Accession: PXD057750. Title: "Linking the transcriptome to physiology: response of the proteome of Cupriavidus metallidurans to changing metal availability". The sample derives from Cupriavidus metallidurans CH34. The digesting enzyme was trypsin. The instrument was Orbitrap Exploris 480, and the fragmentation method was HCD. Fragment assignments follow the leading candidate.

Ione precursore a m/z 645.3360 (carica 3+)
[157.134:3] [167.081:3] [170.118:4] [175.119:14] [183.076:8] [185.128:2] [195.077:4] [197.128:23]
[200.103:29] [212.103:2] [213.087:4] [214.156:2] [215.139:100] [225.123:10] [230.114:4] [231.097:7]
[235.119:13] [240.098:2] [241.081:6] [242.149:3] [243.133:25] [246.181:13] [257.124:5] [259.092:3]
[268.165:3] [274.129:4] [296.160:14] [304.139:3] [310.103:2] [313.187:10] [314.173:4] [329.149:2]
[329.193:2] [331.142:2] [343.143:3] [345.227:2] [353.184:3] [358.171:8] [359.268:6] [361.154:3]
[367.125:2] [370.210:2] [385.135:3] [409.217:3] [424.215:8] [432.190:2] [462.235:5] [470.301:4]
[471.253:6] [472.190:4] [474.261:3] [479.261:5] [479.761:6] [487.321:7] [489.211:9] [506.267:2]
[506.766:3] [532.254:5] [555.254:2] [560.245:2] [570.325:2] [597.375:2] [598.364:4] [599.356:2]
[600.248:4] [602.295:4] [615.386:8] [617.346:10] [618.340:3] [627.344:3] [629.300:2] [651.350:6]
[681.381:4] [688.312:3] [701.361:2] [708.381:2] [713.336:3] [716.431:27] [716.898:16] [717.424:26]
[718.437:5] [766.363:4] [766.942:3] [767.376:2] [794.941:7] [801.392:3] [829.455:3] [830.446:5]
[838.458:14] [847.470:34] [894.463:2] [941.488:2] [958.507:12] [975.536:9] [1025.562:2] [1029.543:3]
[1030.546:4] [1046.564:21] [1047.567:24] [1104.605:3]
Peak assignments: 175.119 y1 +R; 409.217 y3 +AY; 651.350 y5 +LE; 766.363 y6 +D; 894.463 y7 +K; 1104.605 y9 +PI; 681.381 y11^2+ +TR; 716.898 y12^2+ +A; 794.941 y14^2+ +GV; 838.458 y15^2+ +S; 259.092 b2 +EE; 708.381 y12-17^2+; 829.455 y15-18^2+; 241.081 b2-18; 385.135 b4-18; 231.097 a2
First choice: EESGVATRPIKDLEAYR
Assignment confidence: 90%
Error: -2.2 ppm
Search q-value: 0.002
Source protein: NADP-dependent fused malic enzyme oxidoreductase phosphotransacetylase (maeB, Q1LQ12)
Specificity: one end was not made by the enzyme
Stretches of unproven order: G4-V5, T7-R8, P9-I10, L13-E14, A15-Y16